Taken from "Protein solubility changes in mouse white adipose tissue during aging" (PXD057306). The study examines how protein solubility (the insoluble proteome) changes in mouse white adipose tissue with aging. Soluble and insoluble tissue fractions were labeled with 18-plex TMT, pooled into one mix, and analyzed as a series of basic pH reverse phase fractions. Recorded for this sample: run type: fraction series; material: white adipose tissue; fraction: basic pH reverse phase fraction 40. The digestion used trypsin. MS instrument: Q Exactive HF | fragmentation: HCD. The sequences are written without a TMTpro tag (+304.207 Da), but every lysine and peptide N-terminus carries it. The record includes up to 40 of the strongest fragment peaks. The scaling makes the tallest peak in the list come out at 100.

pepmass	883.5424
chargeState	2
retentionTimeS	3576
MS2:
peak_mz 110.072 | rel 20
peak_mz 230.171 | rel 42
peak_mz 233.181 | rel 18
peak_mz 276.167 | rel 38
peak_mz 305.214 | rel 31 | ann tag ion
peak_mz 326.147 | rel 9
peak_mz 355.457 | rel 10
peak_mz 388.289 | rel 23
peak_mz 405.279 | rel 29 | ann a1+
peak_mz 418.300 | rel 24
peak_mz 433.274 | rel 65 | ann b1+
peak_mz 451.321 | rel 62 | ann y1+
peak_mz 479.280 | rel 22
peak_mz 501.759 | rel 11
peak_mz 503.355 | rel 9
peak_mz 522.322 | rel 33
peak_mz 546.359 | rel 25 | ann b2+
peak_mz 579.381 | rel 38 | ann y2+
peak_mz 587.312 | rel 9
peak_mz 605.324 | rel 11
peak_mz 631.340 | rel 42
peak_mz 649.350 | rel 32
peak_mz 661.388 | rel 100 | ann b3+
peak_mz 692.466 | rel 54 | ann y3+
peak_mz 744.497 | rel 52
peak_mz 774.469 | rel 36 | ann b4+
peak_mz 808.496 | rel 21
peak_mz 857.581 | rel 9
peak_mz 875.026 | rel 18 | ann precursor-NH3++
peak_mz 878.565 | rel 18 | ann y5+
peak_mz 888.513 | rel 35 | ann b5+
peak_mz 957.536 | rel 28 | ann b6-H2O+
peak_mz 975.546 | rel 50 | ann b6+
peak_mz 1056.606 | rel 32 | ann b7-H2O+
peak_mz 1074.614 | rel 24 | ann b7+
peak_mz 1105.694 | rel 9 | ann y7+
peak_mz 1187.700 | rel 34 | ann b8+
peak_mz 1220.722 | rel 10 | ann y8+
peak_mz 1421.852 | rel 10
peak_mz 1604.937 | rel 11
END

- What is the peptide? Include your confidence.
  #1 QIDLNSVLQK (confidence 99%)

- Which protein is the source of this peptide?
  Ribonuclease T2-B (Rnaset2b, C0HKG6), residues 148 to 157.

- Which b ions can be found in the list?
  b1, b2, b3, b4, b5, b6, b7 and b8.

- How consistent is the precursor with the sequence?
  Taking 883.5370 as the calculated m/z, the error equals +6.1 ppm.

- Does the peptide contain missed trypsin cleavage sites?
  There are none.